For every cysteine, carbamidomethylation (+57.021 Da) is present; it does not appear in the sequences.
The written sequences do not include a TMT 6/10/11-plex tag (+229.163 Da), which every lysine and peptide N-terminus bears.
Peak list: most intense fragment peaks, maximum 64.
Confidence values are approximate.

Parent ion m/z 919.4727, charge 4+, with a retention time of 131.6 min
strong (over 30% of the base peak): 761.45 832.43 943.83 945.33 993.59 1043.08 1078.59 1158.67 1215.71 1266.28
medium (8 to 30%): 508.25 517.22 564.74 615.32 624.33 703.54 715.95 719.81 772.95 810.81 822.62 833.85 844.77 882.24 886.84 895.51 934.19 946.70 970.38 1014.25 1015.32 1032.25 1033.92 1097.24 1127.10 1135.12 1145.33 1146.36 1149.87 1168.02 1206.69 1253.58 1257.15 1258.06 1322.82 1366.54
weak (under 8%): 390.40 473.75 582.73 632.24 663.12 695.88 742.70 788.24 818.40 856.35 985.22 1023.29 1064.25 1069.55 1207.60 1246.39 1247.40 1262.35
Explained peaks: 895.51 = y8, 943.83 = y14++, 1078.59 = y17++ +AVV, 390.40 = b1 +C, 832.43 = b5, 945.33 = b6 +L, 1253.58 = b18++, 1097.24 = b25+++
Peptide: CPTDELSLTNCAVVNEKDFQSGQHVIVR
Assignment confidence: 99%
Modifications: only the fixed ones
Explained intensity: 19%
Bond coverage: 8 of 27
Taxon: Homo sapiens
Neutral mass: 3673.862 Da

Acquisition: The material is from Homo sapiens. Sample details: run type: fraction series; material: hiPSC-derived pancreatic endocrine cells and adult pancreatic islets (mixed in TMT pool); extract: basic pH reversed-phase peptide fraction. Digestion: trypsin. Instrument: Orbitrap Fusion (fragmentation by CID). Low-resolution MS/MS; allow 0.5 m/z on fragment masses.